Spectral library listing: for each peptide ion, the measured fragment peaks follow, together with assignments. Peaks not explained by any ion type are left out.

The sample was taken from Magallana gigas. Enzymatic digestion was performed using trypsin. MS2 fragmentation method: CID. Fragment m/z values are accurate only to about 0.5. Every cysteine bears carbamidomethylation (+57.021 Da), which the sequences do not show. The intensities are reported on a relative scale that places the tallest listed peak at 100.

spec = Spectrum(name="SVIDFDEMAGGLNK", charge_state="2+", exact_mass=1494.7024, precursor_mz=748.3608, data={431.25: (23, "y4"), 488.30: (64, "y5"), 544.28: (18, "b5-H2O"), 559.32: (34, "y6"), 655.26: (95, "y12(2+)"), 677.35: (18, "b6"), 690.23: (48, "y7"), 739.44: (100, "prec-H2O(2+)"), 819.45: (34, "y8"), 919.33: (16, "b8-H2O"), 934.46: (75, "y9"), 937.40: (19, "b8"), 990.48: (26, "b9-H2O"), 1008.44: (38, "b9"), 1081.42: (46, "y10"), 1196.46: (66, "y11"), 1235.55: (21, "b12"), 1309.56: (35, "y12")})
Confidence: 0.99

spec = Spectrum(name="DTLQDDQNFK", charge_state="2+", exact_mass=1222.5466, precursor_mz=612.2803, data={294.24: (7, "y2"), 312.23: (35, "b3-H2O"), 408.32: (15, "y3"), 447.92: (16, "y7(2+)"), 458.23: (17, "b4"), 504.34: (100, "y8(2+)"), 536.33: (8, "y4"), 603.12: (98, "prec-H2O(2+)"), 651.27: (18, "y5"), 652.37: (8, "y5 iso1"), 688.40: (10, "b6"), 766.31: (74, "y6"), 767.36: (28, "y6 iso1"), 877.37: (7, "y7-NH3"), 894.40: (62, "y7"), 895.40: (37, "y7 iso1"), 1007.46: (9, "y8"), 1077.49: (9, "b9")})
Confidence: 0.99

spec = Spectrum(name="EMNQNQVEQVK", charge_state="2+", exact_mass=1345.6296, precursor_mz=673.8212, data={246.21: (10, "y2"), 357.24: (15, "y3-NH3 or b3-H2O"), 374.32: (24, "y3"), 485.16: (27, "b4-H2O"), 503.30: (70, "y4"), 504.29: (11, "y4 iso1"), 543.85: (73, "y9(2+)"), 599.36: (19, "b5-H2O"), 600.36: (9, "b5-H2O iso1"), 602.39: (48, "y5"), 603.36: (9, "y5 iso1"), 609.42: (10, "y10(2+)"), 664.59: (100, "prec-H2O(2+)"), 727.34: (34, "b6-H2O"), 728.37: (17, "b6-H2O iso1"), 730.44: (22, "y6"), 826.37: (43, "b7-H2O"), 844.46: (53, "y7"), 845.44: (16, "y7 iso1"), 972.49: (10, "y8"), 973.46: (9, "b8"), 1086.53: (11, "y9"), 1182.53: (31, "b10-H2O"), 1200.59: (17, "b10")})
Confidence: 0.99

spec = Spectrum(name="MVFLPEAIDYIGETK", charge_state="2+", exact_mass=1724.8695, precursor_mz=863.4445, data={378.25: (15, "b3"), 379.22: (3, "b3 iso1"), 434.25: (4, "y4"), 463.28: (9, "a4"), 491.25: (15, "b4"), 547.29: (3, "y5"), 618.49: (20, "y11(2+)"), 674.95: (8, "y12(2+)"), 788.36: (6, "b7"), 797.94: (3, "y14(2+)"), 825.43: (9, "y7"), 826.39: (3, "y7 iso1"), 854.60: (25, "prec-H2O(2+)"), 901.50: (6, "b8"), 938.49: (7, "y8"), 939.52: (4, "y8 iso1"), 1009.55: (6, "y9"), 1235.57: (100, "y11"), 1236.55: (54, "y11 iso1"), 1292.59: (4, "b11"), 1348.67: (6, "y12"), 1349.72: (5, "b12"), 1495.76: (5, "y13"), 1496.83: (3, "y13 iso1")})
Confidence: 0.99

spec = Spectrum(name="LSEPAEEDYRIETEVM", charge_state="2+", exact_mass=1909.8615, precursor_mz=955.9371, data={716.96: (43, "b12(2+)"), 791.50: (100, "y13(2+)"), 831.98: (88, "b14(2+)"), 877.48: (15, "y7"), 881.55: (100, "b15(2+)"), 1040.47: (16, "y8"), 1155.47: (12, "y9"), 1190.49: (27, "b10"), 1284.54: (17, "y10"), 1303.56: (19, "b11"), 1432.55: (42, "b12"), 1433.64: (14, "b12 iso1"), 1533.56: (11, "b13"), 1581.60: (19, "y13"), 1582.70: (12, "y13 iso1")})
Confidence: 0.99